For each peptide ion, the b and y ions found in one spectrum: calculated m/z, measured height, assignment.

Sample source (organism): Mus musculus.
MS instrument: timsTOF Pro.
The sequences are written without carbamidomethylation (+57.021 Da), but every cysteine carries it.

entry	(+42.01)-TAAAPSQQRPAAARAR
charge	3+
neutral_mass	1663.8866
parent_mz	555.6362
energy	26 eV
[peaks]
> 357.177  18 b4
> 606.339  100 y11++
> 654.866  88 y12++
> 690.384  50 y13++
> 725.903  70 y14++
> 761.422  23 y15++
$$$$

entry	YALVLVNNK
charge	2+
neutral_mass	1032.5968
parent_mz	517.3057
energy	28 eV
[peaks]
> 348.192  64 b3
> 447.260  47 b4
> 474.267  36 y4
> 587.351  46 y5
> 686.420  58 y6
> 773.456  35 b7
> 799.504  100 y7
$$$$

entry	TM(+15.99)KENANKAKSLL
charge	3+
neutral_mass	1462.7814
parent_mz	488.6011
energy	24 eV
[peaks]
> 332.218  74 y3
> 377.185  10 b3
> 479.788  33 y9++
> 506.228  18 b4
> 531.350  58 y5
> 544.309  41 y10++
> 566.793  56 b10++
> 608.356  100 y11++
> 610.309  58 b11++
> 620.271  42 b5
> 659.445  44 y6
> 666.851  56 b12++
> 681.874  43 y12++
> 691.308  51 b6
> 773.488  46 y7
> 805.351  35 b7
> 1004.483  32 b9
$$$$

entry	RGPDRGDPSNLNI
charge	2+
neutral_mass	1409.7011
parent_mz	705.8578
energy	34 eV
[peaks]
> 426.210  43 b4
> 582.311  24 b5
> 657.357  100 y6
> 754.359  64 b7
> 772.384  69 y7
> 829.405  88 y8
> 938.444  40 b9
$$$$

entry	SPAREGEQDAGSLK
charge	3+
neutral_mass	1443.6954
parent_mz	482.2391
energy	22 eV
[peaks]
> 364.172  45 b7++
> 404.250  31 y4
> 424.211  64 y8++
> 428.201  34 b8++
> 475.287  75 y5
> 521.233  25 b10++
> 541.273  30 b5
> 590.314  32 y6
> 595.294  38 y11++
> 598.294  36 b6
> 630.813  100 y12++
> 679.339  47 y13++
> 718.373  62 y7
> 727.337  51 b7
> 855.396  13 b8
> 970.422  20 b9
> 1098.481  26 b11
$$$$

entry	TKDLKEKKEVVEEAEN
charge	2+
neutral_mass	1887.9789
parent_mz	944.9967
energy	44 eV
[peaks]
> 458.261  49 b4
> 586.356  43 b5
> 591.226  86 y5
> 690.294  100 y6
> 715.398  46 b6
> 843.493  34 b7
> 918.405  27 y8
> 971.588  68 b8
> 1046.500  29 y9
$$$$

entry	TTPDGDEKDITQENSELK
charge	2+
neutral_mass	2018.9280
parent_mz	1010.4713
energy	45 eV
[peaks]
> 389.239  43 y3
> 587.231  100 b6
> 716.273  67 b7
> 719.357  67 y6
> 847.416  74 y7
> 948.463  70 y8
> 959.395  69 b9
> 1061.547  86 y9
$$$$